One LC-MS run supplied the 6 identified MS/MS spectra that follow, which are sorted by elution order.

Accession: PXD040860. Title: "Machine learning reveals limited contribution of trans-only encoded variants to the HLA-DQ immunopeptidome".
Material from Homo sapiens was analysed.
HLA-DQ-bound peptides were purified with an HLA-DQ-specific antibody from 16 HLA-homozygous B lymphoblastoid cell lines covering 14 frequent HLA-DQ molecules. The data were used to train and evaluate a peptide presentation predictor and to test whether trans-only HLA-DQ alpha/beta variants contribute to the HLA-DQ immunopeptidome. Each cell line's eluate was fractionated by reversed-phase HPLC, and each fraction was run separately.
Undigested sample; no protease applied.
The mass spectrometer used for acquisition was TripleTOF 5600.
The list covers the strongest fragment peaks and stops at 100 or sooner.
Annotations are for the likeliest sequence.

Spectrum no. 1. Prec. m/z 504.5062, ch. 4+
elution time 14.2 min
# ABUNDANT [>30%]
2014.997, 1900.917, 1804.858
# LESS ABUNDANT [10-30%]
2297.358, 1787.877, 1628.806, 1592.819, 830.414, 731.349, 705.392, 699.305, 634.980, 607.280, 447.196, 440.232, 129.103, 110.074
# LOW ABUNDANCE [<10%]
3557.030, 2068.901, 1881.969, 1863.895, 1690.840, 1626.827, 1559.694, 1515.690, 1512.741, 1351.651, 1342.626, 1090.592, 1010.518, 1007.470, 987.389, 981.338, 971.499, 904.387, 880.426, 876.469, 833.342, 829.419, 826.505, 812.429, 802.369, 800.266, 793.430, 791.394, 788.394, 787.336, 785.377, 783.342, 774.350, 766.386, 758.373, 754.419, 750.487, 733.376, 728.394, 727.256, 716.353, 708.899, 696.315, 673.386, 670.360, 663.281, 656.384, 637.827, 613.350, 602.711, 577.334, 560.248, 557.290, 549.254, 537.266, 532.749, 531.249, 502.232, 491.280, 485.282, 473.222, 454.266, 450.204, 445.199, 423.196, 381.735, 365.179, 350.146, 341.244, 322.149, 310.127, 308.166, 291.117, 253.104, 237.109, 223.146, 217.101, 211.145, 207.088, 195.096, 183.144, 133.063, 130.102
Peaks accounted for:
ion	m/z
y1	133.063
y4	440.232
y12	1342.626
y13²⁺	728.394
y14	1592.819
y16	1804.858
b2	211.145
b6	673.386
b14²⁺	788.394
y4-NH3	423.196
y5-H2O	537.266
y8-CH4SO	880.426
y15-NH3	1690.840
y16-NH3	1787.877
b16-H2O²⁺	876.469
a2	183.144
internal PDH	350.146
imm(H)	110.074
Call: LPPDHLNGVKLEM[Oxidation]DGHLN
Probability correct: 0.90

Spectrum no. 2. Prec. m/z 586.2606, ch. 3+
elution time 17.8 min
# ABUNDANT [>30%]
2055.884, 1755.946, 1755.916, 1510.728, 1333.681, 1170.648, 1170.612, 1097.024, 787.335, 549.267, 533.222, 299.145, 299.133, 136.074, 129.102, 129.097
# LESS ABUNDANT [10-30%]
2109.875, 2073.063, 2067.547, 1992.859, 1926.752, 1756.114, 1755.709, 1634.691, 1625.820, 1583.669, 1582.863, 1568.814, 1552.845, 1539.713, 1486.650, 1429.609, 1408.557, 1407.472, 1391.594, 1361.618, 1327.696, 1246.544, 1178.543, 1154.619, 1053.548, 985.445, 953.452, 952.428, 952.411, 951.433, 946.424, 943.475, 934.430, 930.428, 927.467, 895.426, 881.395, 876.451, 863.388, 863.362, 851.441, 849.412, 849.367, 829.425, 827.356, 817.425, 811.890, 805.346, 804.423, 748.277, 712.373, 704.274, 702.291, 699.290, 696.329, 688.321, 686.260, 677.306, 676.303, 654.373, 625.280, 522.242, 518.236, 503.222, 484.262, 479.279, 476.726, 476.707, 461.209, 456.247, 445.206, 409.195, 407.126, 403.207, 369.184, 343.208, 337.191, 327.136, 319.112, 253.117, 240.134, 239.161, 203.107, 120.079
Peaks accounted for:
ion	m/z
y2	253.117
y5	625.280
y8	952.428
y8²⁺	476.726
b2	327.136
b5	704.274
b6	805.346
b11²⁺	688.321
y8-H2O	934.430
y9-H2O²⁺	518.236
b5-H2O	686.260
b6-H2O	787.335
b8-H2O	985.445
b12-H2O	1486.650
a2	299.145
a5	676.303
imm(F)	120.079
imm(Y)	136.074
Call: YYTEFTPTEKDEYA
Probability correct: 0.90

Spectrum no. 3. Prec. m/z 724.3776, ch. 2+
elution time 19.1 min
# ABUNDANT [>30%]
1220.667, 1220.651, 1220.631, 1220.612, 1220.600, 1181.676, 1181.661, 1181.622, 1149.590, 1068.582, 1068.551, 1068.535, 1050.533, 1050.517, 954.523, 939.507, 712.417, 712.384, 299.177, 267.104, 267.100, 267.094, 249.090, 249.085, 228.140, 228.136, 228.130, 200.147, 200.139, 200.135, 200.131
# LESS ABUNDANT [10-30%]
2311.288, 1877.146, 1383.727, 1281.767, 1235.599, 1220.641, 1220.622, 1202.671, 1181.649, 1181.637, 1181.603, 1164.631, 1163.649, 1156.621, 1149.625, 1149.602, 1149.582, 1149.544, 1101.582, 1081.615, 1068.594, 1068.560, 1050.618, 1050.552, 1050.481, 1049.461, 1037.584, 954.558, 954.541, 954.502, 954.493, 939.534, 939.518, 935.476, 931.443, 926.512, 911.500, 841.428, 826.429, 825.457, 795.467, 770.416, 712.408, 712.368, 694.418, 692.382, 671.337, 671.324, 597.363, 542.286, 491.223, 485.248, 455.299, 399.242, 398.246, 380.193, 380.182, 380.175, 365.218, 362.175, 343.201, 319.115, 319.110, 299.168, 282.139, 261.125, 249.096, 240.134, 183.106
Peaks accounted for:
ion	m/z
y2	267.100
y3	380.182
y8	935.476
y9	1050.517
y10	1149.582
y11	1220.622
b2	228.136
b3	299.168
b4	398.246
b7	712.408
b8	826.429
b9	939.518
b10	1068.560
b11	1181.649
y2-H2O	249.090
y3-H2O	362.175
y4-H2O	491.223
y11-CH4SO	1156.621
b3-NH3	282.139
b10-H2O	1050.552
b11-H2O	1163.649
b11-NH3	1164.631
a2	200.139
parent-CH4SO²⁺	692.382
internal VDK	343.201
Call: NIAVDKANLEIM[Oxidation]T
Probability correct: 0.99

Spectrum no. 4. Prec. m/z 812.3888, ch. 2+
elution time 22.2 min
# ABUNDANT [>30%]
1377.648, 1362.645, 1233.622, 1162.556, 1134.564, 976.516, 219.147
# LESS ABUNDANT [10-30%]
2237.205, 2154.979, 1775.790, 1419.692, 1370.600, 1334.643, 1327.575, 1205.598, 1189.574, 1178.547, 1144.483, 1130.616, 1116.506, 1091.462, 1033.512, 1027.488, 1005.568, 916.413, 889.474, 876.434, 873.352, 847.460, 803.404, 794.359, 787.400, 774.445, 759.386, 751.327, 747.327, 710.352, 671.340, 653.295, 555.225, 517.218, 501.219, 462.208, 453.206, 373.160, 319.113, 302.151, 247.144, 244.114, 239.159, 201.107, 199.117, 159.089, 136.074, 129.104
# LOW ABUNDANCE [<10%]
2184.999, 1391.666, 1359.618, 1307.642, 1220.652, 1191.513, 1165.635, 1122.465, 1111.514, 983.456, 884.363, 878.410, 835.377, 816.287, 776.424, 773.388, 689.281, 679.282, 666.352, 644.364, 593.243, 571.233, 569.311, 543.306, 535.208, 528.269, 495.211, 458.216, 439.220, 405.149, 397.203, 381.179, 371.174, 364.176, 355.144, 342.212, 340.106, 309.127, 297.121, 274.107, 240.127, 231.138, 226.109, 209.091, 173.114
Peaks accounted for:
ion	m/z
y5	462.208
y13	1377.648
b2	247.144
b6	776.424
b7	847.460
b8	976.516
b9	1033.512
b10	1162.556
b11	1233.622
b12	1362.645
b13	1419.692
b13²⁺	710.352
y4-H2O	373.160
y13-H2O	1359.618
b6-NH3	759.386
a2	219.147
a10	1134.564
a11	1205.598
a12	1334.643
a13	1391.666
parent-H2O²⁺	803.404
internal EGS	274.107
internal VEI	342.212
Call: FVEIRMAEGEAEGSV
Probability correct: 0.99

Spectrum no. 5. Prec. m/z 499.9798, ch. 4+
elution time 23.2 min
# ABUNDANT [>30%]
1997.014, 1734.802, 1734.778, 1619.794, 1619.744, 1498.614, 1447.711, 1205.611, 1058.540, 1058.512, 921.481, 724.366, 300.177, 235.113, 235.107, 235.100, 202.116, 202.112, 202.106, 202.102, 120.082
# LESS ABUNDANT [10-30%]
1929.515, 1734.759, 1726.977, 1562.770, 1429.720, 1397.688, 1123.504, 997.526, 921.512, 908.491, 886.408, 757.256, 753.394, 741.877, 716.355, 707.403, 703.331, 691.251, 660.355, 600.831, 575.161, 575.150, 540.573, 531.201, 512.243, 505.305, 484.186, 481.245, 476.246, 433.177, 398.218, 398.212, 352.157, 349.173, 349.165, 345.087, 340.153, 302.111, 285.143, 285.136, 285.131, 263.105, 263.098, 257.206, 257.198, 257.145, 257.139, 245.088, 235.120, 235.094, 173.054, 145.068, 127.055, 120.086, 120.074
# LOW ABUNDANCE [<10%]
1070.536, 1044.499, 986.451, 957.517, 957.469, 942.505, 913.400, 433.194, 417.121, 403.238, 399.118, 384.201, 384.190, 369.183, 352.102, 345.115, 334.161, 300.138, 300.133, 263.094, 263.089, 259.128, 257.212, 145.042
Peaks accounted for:
ion	m/z
y4	505.305
y8	921.481
y9	1058.540
y10	1205.611
y12²⁺	724.366
y13	1562.770
y14	1619.794
y15	1734.802
b2	263.105
y12-H2O	1429.720
a2	235.107
internal FHV	384.201
internal IFH	398.218
imm(F)	120.082
Call: DFDGDEIFHVDMAKKET
Probability correct: 0.99

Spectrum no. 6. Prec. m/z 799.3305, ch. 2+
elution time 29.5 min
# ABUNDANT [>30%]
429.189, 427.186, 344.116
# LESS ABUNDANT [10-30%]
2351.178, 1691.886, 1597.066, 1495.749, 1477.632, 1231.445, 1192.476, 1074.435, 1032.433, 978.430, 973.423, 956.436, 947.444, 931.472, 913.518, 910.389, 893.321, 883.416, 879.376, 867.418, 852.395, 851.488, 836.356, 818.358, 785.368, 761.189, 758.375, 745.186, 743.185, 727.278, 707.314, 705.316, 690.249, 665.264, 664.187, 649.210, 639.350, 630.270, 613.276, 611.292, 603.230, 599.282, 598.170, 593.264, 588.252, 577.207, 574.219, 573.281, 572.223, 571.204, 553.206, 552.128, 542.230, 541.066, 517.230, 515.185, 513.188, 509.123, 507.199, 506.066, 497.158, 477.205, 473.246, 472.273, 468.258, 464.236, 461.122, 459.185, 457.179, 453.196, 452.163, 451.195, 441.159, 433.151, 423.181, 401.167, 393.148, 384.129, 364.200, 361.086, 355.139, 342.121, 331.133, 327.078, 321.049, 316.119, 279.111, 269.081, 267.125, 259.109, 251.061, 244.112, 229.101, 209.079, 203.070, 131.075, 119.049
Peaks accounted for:
ion	m/z
y10	879.376
b3	344.116
b5	572.223
b11	1192.476
a3	316.119
Call: [Acetyl]-ADDLDFETGDAGASAT
Probability correct: 0.90